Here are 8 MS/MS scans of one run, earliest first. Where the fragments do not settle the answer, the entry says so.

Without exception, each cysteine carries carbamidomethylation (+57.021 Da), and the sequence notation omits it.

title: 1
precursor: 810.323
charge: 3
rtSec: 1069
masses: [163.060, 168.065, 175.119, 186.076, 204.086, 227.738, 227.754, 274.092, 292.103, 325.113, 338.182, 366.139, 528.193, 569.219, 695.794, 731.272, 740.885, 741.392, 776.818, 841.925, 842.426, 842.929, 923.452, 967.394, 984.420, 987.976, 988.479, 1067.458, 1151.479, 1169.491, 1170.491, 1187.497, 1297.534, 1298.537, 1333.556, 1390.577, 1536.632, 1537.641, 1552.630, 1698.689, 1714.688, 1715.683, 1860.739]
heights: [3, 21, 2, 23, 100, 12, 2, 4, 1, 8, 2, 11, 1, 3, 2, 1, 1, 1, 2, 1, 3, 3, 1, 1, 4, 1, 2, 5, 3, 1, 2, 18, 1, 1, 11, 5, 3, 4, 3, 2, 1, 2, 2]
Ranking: {"NASNMEYR plus an N-glycan near 1445 Da; its composition is open": 0.90}
Interpreted peaks: HexNAc = 204.086; HexNAc-H2O = 186.076; HexNAc-2H2O = 168.065; Y1 = 1187.497; Y1+Fuc = 1333.556; HexHexNAc = 366.139; Y2 = 1390.577; Y0 = 984.420; Y2+Fuc 13C = 1537.641; Y2+Fuc = 1536.632; Y3 = 1552.630; y2 = 338.182; y1 = 175.119; Y4 13C = 1715.683; Y2 2+ = 695.794; Y3 2+ = 776.818; Y4 = 1714.688; Hex2HexNAc = 528.193

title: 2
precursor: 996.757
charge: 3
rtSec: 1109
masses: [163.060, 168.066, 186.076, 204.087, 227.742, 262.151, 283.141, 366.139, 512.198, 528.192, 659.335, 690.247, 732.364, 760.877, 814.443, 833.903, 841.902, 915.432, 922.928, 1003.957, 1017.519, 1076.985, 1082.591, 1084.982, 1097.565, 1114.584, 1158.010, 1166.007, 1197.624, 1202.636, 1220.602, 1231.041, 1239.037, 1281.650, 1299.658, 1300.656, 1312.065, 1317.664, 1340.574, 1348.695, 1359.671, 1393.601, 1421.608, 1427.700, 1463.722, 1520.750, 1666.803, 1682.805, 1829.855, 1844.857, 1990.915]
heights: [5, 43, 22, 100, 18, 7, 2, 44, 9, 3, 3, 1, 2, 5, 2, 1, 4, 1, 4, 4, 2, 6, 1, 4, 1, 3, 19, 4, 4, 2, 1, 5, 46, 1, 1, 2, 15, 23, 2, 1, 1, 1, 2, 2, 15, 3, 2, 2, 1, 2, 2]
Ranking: {"DGKPLLNDSR with an N-glycan of about 1874 Da, composition not settled": 0.90}
Interpreted peaks: HexNAc = 204.087; HexHexNAc = 366.139; HexNAc-2H2O = 168.066; Y1 = 1317.664; HexNAc-H2O = 186.076; Y1+Fuc = 1463.722; HexHexNAcFuc = 512.198; y2 = 262.151; Y2 2+ = 760.877; Y4 2+ = 922.928; Y3 2+ = 841.902; Y5 2+ = 1003.957; Y0 = 1114.584; Y1 2+ = 659.335; Hex2HexNAc = 528.192; Y2 = 1520.750; Y4 = 1844.857; Y3 = 1682.805; b3-H2O = 283.141; Y1+Fuc 2+ = 732.364; y7 = 814.443; Y2+Fuc = 1666.803; Y2+Fuc 2+ = 833.903

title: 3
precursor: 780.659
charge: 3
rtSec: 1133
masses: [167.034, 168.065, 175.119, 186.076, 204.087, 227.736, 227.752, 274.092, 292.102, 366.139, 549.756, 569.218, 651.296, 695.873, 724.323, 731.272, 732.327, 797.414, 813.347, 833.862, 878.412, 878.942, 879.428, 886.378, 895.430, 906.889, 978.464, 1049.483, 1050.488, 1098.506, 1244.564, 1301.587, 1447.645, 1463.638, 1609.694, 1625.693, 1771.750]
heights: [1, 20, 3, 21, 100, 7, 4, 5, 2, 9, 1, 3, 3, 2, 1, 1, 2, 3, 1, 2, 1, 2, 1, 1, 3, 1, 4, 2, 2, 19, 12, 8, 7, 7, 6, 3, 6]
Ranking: unknown

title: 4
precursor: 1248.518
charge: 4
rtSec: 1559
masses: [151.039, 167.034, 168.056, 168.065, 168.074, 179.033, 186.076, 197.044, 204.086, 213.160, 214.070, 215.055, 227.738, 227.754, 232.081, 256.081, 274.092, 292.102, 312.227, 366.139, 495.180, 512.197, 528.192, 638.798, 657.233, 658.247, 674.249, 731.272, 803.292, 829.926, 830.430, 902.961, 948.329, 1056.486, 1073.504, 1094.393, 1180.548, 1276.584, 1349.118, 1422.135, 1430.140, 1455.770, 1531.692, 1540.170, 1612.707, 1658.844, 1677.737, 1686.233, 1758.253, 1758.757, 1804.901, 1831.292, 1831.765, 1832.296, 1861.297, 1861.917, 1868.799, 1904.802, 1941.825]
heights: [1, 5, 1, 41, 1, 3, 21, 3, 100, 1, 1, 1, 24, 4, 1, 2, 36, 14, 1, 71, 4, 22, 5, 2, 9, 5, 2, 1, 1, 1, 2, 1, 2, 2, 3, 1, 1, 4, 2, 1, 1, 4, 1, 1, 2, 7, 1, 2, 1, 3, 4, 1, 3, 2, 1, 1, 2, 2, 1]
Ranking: {"VLVAPPSEEAN(+3534.24)TTK via the M+1 peak": 0.90}
Mods: an N-glycan of composition HexNAc6Hex8Fuc1NeuAc3 on N11 | Formula: C198H325N25O121 | Backbone bonds with an ion: 3 of 13 | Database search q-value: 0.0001
Interpreted peaks: HexNAc = 204.086; HexHexNAc = 366.139; HexNAc-2H2O = 168.065; NeuAc-H2O = 274.092; HexHexNAcFuc = 512.197; HexNAc-H2O = 186.076; NeuAc = 292.102; HexHexNAcNeuAc = 657.233; Y1 = 1658.844; Hex2HexNAc = 528.192; Y1+Fuc = 1804.901; Y0 = 1455.770; y10 = 1073.504; Y1 2+ 13C = 830.430; y10-NH3 = 1056.486; b3 = 312.227; Y1 2+ = 829.926; Y1+Fuc 2+ = 902.961; Y2 = 1861.917; b2 = 213.160

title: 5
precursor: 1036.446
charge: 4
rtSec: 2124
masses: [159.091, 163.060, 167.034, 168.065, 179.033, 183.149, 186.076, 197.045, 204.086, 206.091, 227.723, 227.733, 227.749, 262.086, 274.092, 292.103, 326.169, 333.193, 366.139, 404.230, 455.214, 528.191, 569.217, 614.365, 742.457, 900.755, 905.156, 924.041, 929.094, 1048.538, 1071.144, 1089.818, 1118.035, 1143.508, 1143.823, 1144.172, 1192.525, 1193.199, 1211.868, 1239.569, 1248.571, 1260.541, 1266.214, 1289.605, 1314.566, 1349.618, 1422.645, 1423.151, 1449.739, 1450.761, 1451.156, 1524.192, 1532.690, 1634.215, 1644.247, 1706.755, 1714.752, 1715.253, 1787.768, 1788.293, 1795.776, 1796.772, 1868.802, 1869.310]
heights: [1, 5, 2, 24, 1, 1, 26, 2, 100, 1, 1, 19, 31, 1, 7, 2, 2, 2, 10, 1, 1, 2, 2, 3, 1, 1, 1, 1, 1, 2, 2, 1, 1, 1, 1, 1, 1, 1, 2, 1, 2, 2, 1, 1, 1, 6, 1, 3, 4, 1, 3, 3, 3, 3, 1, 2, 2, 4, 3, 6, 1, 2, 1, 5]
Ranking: {"TCPLDEFQCNNTLCKPLAWK with an N-glycan of about 1648 Da, composition not settled": 0.90}
Interpreted peaks: HexNAc = 204.086; HexNAc-H2O = 186.076; HexNAc-2H2O = 168.065; HexHexNAc = 366.139; Y1 2+ = 1349.618; Y2 2+ = 1451.156; Y1+Fuc 2+ 13C = 1423.151; Y2+Fuc 2+ = 1524.192; y5 = 614.365; Hex2HexNAc = 528.191; internal-PLD = 326.169; y2 = 333.193; Y1+Fuc 2+ = 1422.645; internal-PLDE = 455.214; b2 = 262.086; y6 = 742.457; y3 = 404.230; immonium W = 159.091

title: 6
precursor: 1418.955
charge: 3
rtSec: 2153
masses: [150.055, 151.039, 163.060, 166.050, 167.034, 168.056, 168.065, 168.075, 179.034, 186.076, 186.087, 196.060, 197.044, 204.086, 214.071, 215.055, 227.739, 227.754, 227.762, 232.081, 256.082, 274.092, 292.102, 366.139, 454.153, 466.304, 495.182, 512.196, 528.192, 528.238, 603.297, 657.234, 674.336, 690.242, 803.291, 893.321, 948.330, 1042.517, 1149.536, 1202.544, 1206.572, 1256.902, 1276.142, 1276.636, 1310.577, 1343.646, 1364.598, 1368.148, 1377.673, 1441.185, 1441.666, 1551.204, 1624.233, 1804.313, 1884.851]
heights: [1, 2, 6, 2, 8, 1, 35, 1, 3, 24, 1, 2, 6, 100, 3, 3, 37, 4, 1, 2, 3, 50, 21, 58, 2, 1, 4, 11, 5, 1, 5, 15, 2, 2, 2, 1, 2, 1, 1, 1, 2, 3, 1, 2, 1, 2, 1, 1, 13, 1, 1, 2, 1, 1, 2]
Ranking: unassigned

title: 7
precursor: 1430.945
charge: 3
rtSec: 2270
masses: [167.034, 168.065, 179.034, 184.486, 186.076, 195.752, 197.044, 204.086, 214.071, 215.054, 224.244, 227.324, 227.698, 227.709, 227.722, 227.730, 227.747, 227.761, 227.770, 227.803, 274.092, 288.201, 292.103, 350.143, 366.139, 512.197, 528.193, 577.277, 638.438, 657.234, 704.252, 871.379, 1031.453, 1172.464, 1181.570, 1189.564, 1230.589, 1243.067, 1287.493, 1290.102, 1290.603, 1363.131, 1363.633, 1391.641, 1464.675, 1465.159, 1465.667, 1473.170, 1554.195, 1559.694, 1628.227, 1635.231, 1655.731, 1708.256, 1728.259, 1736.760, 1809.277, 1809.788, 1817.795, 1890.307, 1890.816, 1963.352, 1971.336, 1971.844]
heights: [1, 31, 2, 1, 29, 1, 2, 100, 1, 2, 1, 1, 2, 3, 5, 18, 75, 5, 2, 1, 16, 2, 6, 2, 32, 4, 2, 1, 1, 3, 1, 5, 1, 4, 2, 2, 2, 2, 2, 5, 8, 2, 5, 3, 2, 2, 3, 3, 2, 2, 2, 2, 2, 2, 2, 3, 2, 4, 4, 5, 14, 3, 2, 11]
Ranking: {"VLTLANFTTKDEGDYMCELR carrying about 1915 Da of N-glycan of unsettled composition": 0.90}
Interpreted peaks: HexNAc = 204.086; HexHexNAc = 366.139; HexNAc-2H2O = 168.065; HexNAc-H2O = 186.076; Y1 2+ 13C = 1290.603; Y1+Fuc 2+ 13C = 1363.633; y6 = 871.379; Y1 2+ = 1290.102; y9 = 1172.464; HexHexNAcFuc = 512.197; Y2 2+ = 1391.641; Y1+Fuc 2+ = 1363.131; Y2+Fuc 2+ = 1464.675; Hex2HexNAc = 528.193; y2 = 288.201; y10 = 1287.493; y4 = 577.277

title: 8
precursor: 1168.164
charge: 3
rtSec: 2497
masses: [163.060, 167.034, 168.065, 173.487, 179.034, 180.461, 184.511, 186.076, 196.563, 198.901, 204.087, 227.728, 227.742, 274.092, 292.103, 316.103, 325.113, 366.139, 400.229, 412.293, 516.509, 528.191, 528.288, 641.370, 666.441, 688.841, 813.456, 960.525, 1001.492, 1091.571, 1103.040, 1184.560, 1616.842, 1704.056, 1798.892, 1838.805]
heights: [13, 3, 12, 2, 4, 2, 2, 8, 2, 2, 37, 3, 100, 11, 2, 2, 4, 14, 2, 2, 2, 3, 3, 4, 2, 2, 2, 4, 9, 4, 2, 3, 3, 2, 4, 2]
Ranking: {"NYSMIVMFTALQPQR with an N-glycan of about 1703 Da, composition not settled, taking the precursor as the M+1 isotope peak": 0.90}
Interpreted peaks: HexNAc = 204.087; HexHexNAc = 366.139; HexNAc-2H2O = 168.065; Y1 2+ = 1001.492; HexNAc-H2O = 186.076; y5 = 641.370; y8 = 960.525; Y0 = 1798.892; y9 = 1091.571; Hex2HexNAc = 528.191; y4 = 528.288; y7 = 813.456; y3 = 400.229

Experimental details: The enzyme used for digestion was trypsin. Precursors were fragmented using HCD.